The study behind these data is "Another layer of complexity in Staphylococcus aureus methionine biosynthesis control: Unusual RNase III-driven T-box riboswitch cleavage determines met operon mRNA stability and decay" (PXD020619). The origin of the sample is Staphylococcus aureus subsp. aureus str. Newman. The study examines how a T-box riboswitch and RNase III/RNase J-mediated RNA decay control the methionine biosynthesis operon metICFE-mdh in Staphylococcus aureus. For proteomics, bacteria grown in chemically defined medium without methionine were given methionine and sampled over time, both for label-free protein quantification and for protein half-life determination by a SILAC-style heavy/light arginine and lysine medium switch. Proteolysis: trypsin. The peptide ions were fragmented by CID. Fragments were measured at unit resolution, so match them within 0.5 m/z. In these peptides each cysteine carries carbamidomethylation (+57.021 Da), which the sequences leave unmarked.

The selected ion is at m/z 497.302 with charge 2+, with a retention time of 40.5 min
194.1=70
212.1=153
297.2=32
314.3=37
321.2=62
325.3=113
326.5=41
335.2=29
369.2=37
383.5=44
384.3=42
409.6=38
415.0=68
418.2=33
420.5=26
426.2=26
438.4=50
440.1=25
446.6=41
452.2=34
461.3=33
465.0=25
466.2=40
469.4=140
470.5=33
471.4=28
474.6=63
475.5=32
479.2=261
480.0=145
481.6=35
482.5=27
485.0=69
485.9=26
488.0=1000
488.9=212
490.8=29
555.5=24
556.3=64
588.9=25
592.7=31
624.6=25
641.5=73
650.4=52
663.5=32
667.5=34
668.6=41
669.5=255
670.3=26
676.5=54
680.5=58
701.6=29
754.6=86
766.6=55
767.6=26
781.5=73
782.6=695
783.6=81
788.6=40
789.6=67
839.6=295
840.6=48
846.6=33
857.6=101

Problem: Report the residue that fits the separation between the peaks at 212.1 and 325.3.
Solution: Here the gap is 113.2, a match for leucine or isoleucine (L/I) with its residue mass of 113.1.

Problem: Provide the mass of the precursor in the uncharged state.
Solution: 992.589 Da; that is (m/z − 1.00728) times 2.

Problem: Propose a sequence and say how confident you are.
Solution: FR[Label:13C(6)15N(4)]QNLLGK[Label:13C(6)15N(2)]
Conf.: almost certain
Other candidates: none

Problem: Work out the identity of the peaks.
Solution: 212.1 (y2+), 297.2 (b2-NH3+), 314.3 (b2+), 325.3 (y3+), 438.4 (y4+), 488.0 (precursor-H2O++), 556.3 (b4+), 669.5 (b5+), 670.3 (b5+ M+1), 680.5 (y6+), 754.6 (a6+), 782.6 (b6+), 783.6 (b6+ M+1), 839.6 (b7+), 840.6 (b7+ M+1), 846.6 (y7+)

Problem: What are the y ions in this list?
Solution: y2, y3, y4, y6 and y7.

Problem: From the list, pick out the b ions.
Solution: b2, b4, b5, b6 and b7.

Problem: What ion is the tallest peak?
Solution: m/z 488.0 is assigned as precursor-H2O++, that is, the whole peptide after loss of water.